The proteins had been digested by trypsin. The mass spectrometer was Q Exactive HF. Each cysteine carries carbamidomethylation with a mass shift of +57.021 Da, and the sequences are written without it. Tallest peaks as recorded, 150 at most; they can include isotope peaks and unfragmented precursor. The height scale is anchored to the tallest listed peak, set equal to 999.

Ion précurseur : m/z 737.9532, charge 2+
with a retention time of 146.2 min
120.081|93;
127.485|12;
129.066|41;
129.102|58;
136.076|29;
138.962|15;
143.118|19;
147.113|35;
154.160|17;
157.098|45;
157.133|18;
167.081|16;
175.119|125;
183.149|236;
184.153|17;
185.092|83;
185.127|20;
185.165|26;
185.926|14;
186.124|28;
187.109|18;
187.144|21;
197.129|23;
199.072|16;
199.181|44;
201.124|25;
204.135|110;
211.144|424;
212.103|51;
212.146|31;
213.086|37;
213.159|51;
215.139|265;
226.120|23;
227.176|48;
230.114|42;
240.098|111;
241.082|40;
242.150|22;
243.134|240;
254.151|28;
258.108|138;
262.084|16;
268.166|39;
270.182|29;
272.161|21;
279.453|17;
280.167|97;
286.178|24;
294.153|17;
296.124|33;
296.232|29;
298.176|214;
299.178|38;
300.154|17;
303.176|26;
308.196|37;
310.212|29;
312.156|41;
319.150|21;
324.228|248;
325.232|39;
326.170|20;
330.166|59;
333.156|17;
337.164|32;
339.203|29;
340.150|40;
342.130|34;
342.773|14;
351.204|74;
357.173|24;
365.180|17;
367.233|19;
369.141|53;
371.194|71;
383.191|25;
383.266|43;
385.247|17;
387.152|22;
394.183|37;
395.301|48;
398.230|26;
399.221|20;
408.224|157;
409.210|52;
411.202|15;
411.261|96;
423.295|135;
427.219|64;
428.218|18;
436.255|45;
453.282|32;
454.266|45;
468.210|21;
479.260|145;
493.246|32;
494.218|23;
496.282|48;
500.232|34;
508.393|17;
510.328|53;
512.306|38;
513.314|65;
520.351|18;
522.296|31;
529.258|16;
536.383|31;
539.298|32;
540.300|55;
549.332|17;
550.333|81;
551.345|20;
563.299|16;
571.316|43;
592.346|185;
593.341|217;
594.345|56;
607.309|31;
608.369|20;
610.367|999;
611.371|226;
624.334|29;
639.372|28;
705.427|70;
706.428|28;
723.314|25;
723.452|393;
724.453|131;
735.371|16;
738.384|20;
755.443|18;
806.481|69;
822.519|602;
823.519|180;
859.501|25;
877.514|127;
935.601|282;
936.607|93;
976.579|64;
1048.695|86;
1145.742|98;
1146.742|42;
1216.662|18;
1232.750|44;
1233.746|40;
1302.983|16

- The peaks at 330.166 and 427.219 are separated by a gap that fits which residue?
  The interval measures 97.053 and matches proline (P), residue mass 97.053.

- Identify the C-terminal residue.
  R = arginine.

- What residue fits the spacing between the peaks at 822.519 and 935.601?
  The difference is 113.082, which corresponds to leucine or isoleucine (L/I), residue mass 113.084.

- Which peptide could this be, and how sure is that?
  IESPLIVLPPIQR (0.99)

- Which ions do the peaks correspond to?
  175.119: y1; 303.176: y2; 513.314: y4; 610.367: y5; 723.452: y6; 822.519: y7; 935.601: y8; 1048.695: y9; 1145.742: y10; 243.134: b2; 330.166: b3; 427.219: b4; 540.300: b5; 593.341: y5-NH3; 312.156: b3-H2O; 409.210: b4-H2O; 522.296: b5-H2O; 215.139: a2; 399.221: a4; 512.306: a5; 157.098: internal SP-CO; 167.081: internal SP-H2O; 183.149: internal PL-CO; 185.092: internal SP; 185.165: internal IV-CO; 199.181: internal LI-CO; 211.144: internal PL; 213.159: internal IV; 227.176: internal LI; 242.150: internal IQ; 280.167: internal SPL-H2O; 298.176: internal SPL; 308.196: internal LPP; 310.212: internal VLP; 324.228: internal PLI; 339.203: internal PIQ; 411.261: internal SPLI; 423.295: internal PLIV; 436.255: internal PPIQ; 536.383: internal PLIVL; 184.153: internal PL-CO iso1; 212.146: internal PL iso1; 299.178: internal SPL iso1; 325.232: internal PLI iso1; 594.345: y5-NH3 iso1; 611.371: y5 iso1; 724.453: y6 iso1; 823.519: y7 iso1; 936.607: y8 iso1; 1146.742: y10 iso1
Probably mixed in: IEQEVATILAGFGK [z=2] - 147.113: y1; 204.135: y2; 351.204: y3; 371.194: b3; 408.224: y4; 479.260: y5; 500.232: b4; 592.346: y6; 705.427: y7; 806.481: y8; 877.514: y9; 976.579: y10